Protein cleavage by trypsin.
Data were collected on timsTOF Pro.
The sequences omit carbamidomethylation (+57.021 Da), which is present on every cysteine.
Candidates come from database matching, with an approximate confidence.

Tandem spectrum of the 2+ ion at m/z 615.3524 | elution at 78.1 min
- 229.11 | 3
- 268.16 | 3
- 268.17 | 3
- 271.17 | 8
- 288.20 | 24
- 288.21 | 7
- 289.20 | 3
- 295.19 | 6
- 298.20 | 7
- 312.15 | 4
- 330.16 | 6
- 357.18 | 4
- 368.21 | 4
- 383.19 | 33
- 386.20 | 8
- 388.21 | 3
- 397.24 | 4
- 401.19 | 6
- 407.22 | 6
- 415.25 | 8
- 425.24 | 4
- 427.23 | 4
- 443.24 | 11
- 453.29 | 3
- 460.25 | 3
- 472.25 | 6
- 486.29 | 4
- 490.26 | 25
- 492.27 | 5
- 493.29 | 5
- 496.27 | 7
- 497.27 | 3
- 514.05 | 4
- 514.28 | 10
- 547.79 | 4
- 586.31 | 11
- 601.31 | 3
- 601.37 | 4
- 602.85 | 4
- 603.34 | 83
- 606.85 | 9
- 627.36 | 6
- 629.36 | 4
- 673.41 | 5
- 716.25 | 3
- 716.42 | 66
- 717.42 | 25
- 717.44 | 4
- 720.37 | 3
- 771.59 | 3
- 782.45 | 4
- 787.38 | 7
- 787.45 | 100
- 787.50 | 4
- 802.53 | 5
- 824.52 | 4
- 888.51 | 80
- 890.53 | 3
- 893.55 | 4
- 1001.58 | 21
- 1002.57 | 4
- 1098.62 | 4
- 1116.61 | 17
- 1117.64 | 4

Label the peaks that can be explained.
229.11 (b2+); 271.17 (y2-NH3+); 288.20 (y2+); 386.20 (y3-NH3+); 415.25 (a4+); 425.24 (b4-H2O+); 443.24 (b4+); 472.25 (y4-H2O+); 486.29 (a5+); 490.26 (y4+); 496.27 (b5-H2O+); 514.28 (b5+); 586.31 (y5-NH3+); 603.34 (y5+); 606.85 (precursor-NH3++); 627.36 (b6+); 716.42 (y6+); 787.45 (y7+); 888.51 (y8+); 1001.58 (y9+); 1098.62 (y10-H2O+); 1116.61 (y10+)

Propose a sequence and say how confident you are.
  IDLTAIISDLR (99%)

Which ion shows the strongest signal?
m/z: 787.45 | Ion: y7+ | Description: the last 7 residues (AIISDLR), charge 1+

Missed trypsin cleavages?
None were missed.